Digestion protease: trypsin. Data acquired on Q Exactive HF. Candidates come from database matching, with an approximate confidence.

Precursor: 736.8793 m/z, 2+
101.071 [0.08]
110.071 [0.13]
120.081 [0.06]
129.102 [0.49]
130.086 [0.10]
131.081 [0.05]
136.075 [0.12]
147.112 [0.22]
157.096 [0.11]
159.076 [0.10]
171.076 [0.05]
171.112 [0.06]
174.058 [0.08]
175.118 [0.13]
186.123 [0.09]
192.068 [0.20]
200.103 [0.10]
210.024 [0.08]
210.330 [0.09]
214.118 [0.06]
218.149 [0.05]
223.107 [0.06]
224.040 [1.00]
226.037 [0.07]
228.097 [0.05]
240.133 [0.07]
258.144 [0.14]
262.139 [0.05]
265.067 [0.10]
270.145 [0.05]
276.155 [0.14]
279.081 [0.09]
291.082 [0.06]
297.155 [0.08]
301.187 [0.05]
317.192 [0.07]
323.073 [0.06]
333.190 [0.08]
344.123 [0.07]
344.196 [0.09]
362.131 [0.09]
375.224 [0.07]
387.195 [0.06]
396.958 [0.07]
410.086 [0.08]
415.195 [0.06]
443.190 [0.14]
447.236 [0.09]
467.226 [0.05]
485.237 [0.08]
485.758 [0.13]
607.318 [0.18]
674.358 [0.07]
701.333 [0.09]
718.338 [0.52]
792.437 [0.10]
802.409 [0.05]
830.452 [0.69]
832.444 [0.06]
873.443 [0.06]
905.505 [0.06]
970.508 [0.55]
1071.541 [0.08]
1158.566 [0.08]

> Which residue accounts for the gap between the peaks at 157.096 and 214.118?
Difference 57.022, in line with glycine (G) (residue mass 57.021).

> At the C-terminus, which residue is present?
Residue: lysine (K).

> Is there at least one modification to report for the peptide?
No, none.

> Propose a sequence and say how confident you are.
GVGTSTPAQNLNWK
P(correct): 0.99

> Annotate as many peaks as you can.
Imm-Q at 101.071, a_2 at 129.102, y_1-NH3 at 130.086, y_1 at 147.112, b_2 at 157.096, a_3 at 186.123, b_3 at 214.118, VGT-H2O internal at 240.133, VGT internal at 258.144, TPA internal at 270.145, b_4-H2O at 297.155, y_2 at 333.190, y_3 at 447.236, b_6-H2O at 485.237, y_8++ at 485.758, y_5 at 674.358, y_6 at 802.409, y_7 at 873.443, y_8 at 970.508, y_9 at 1071.541, y_10 at 1158.566

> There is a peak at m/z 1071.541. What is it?
m/z 1071.541 represents y_9, namely the last 9 residues (TPAQNLNWK), charge 1+.